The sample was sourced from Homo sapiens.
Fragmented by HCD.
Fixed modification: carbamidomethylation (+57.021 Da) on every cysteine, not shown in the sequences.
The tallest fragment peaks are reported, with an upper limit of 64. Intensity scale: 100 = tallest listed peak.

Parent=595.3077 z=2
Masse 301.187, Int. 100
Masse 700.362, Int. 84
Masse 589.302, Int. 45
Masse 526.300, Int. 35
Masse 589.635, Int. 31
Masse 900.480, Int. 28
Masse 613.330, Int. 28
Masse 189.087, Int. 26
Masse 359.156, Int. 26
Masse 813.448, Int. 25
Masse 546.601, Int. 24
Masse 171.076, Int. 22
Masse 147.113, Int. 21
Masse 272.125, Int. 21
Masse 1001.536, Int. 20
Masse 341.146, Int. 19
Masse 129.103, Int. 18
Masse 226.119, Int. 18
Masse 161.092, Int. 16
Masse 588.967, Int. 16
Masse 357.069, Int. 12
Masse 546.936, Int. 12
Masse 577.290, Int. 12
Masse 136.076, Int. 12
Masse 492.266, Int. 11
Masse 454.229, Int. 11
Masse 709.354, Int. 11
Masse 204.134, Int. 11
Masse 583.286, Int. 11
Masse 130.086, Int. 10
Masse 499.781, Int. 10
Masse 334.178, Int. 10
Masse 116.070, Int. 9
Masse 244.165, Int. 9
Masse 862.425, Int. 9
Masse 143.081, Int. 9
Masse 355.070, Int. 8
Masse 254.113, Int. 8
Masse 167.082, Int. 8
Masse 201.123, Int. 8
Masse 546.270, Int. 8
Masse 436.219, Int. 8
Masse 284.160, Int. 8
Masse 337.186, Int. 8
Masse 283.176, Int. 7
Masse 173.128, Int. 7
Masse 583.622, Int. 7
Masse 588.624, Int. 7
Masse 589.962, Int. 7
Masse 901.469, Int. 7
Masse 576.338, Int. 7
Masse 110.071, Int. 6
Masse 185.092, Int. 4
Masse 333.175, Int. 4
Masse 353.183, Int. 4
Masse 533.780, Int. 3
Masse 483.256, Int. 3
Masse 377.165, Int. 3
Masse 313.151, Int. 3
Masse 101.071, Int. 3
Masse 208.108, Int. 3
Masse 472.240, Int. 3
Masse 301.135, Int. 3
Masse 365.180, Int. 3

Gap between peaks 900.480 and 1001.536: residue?
The observed gap, 101.056, agrees with the residue mass of threonine (T), 101.048.

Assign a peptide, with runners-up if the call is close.
STTSISSPQPGK 99%

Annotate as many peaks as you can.
301.187 = y3; 700.362 = y7; 526.300 = y5; 900.480 = y9; 613.330 = y6; 189.087 = b2; 359.156 = b4-18; 813.448 = y8; 171.076 = b2-18; 147.113 = y1; 272.125 = b3-18; 1001.536 = y10; 129.103 = y1-18; 226.119 = internal-PQ; 161.092 = a2; 492.266 = y10-18^2; 204.134 = y2; 130.086 = y1-17; 167.082 = internal-SP-18; 201.123 = internal-SI; 284.160 = y3-17; 283.176 = y3-18; 173.128 = internal-SI-28; 185.092 = internal-SP; 377.165 = b4; 313.151 = internal-SPQ; 101.071 = imm(Q); 472.240 = b5-18

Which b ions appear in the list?
b2 and b4.

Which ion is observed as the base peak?
That's y3 at m/z 301.187, in other words the last 3 residues (PGK), charge 1+.

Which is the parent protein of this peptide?
Drebrin-like protein (DBNL, Q9UJU6), residues 269 to 280.

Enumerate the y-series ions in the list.
y1, y2, y3, y5, y6, y7, y8, y9 and y10.